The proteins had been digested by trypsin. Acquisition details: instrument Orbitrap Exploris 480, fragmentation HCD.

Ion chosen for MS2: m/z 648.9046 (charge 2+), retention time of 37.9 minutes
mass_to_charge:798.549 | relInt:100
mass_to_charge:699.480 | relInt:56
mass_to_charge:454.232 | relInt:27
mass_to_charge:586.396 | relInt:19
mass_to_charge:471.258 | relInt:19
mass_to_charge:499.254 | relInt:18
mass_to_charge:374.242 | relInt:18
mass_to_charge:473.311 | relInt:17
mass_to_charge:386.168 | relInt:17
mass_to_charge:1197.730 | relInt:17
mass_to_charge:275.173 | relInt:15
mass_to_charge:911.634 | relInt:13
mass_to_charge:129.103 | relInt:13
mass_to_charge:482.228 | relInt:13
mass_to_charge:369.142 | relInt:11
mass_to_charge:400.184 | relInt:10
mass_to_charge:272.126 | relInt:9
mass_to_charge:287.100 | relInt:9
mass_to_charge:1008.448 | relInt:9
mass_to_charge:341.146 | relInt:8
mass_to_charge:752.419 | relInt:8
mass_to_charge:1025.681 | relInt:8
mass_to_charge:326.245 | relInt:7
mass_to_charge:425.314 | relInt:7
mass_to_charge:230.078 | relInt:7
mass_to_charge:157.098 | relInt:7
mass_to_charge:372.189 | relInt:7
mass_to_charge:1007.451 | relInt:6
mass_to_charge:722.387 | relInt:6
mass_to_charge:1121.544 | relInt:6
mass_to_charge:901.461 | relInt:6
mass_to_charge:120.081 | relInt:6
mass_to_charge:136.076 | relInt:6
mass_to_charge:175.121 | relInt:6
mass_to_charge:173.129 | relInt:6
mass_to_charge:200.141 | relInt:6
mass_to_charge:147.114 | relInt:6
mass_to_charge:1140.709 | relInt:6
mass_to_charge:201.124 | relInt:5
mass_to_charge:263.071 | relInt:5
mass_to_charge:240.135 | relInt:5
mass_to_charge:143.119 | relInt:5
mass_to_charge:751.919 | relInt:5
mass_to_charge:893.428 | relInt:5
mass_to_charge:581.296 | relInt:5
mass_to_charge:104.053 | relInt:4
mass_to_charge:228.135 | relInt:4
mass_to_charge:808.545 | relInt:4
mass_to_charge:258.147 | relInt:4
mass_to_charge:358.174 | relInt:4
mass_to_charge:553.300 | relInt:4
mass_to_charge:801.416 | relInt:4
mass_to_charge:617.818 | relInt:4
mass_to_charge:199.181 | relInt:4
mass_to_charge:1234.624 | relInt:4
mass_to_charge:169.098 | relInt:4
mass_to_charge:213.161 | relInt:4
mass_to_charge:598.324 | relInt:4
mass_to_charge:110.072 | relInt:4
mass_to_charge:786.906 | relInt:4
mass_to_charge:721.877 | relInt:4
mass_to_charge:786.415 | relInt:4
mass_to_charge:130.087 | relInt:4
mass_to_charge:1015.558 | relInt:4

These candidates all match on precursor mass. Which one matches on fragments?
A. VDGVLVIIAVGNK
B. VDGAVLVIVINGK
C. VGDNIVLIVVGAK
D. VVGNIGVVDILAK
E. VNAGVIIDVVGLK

Option C: VGDNIVLIVVGAK.

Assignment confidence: 99%
Fragment matches: 129.103 -> a2, 130.087 -> y1-NH3, 147.114 -> y1, 157.098 -> b2, 200.141 -> y2-H2O, 201.124 -> y2-NH3, 213.161 -> int. IV, 228.135 -> int. NI, 230.078 -> int. DN, 258.147 -> y3-NH3, 272.126 -> b3, 275.173 -> y3, 287.100 -> int. GDN, 326.245 -> int. IVL, 358.174 -> a4, 369.142 -> b4-NH3, 374.242 -> y4, 386.168 -> b4, 400.184 -> int. GDNI, 425.314 -> int. VLIV, 471.258 -> a5, 473.311 -> y5, 482.228 -> b5-NH3, 499.254 -> b5, 581.296 -> b6-NH3, 586.396 -> y6, 598.324 -> b6, 699.480 -> y7, 798.549 -> y8, 911.634 -> y9, 1025.681 -> y10, 1140.709 -> y11, 1197.730 -> y12